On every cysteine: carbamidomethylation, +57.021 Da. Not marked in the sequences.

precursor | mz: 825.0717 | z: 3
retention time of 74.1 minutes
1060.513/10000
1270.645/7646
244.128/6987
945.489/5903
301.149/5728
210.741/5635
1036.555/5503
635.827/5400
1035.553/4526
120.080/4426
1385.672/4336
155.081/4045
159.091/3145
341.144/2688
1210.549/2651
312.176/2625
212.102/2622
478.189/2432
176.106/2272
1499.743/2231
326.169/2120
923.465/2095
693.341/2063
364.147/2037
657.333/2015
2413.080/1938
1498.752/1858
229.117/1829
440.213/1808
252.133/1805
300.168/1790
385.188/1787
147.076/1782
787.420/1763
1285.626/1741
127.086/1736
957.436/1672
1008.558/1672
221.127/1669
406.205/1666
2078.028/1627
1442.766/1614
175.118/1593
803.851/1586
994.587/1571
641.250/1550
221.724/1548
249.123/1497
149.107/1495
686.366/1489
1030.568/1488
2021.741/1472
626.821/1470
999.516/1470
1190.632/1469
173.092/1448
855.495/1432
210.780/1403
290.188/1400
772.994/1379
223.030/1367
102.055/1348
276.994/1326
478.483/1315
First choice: FTDNPTWIIDPIDGTTNFIHR (almost certain)
Modifications: none
Formula: C113H165N29O34
Intensity explained: 41%
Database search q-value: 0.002
Order taken from the database: F1-T2, P5-I8, P11-I12, G14-T15, N17-I19
Annotated peaks: Imm-F (120.080), Imm-W (159.091), y1 (175.118), a2 (221.127), b2 (249.123), y2 (312.176), internal IDP (326.169), b3 (364.147), internal PTW (385.188), b4 (478.189), y11-H2O^2+ (626.821), y11^2+ (635.827), y5 (686.366), y12^2+ (693.341), y6 (787.420), y8 (945.489), b8-H2O (957.436), y9 (1060.513), y11 (1270.645), y12 (1385.672), y13 (1498.752)

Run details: organism=Actinia fragacea. Recorded for this sample: extract: SDT buffer protein extract, trypsin digest. The digesting enzyme was trypsin. Fragmentation was carried out by HCD, with Q Exactive HF as the instrument.